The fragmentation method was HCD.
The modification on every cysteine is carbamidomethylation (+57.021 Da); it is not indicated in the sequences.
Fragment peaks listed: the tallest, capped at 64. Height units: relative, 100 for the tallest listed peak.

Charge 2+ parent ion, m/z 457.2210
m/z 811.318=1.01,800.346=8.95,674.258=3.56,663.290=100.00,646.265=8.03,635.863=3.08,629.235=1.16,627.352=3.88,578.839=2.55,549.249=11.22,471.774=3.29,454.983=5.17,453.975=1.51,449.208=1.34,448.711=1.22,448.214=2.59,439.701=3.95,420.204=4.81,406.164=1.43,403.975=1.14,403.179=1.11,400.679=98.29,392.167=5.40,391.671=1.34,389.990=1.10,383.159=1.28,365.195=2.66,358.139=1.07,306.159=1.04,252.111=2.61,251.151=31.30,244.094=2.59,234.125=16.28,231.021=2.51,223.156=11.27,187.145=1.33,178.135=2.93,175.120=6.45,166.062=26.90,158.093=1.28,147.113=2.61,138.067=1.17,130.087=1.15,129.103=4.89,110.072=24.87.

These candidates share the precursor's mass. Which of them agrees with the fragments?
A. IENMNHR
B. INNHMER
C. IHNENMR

IHNENMR, candidate C. Looking at matched b and y ions, we get 3 for A, 3 for B and 9 for C.

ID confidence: 0.99
Annotation:
| m/z | ion |
|---|---|
| 110.07 | H immonium |
| 158.09 | y1-NH3 |
| 175.12 | y1 |
| 223.16 | a2 |
| 244.09 | int(NE) |
| 251.15 | b2 |
| 252.11 | int(HN) |
| 306.16 | y2 |
| 358.14 | int(NEN) |
| 365.20 | b3 |
| 391.67 | y6-H2O++ |
| 392.17 | y6-NH3++ |
| 400.68 | y6++ |
| 403.18 | y3-NH3 |
| 420.20 | y3 |
| 448.21 | parent-H2O++ |
| 448.71 | parent-NH3++ |
| 449.21 | parent-NH3++ M+1 |
| 549.25 | y4 |
| 646.27 | y5-NH3 |
| 663.29 | y5 |
| 800.35 | y6 |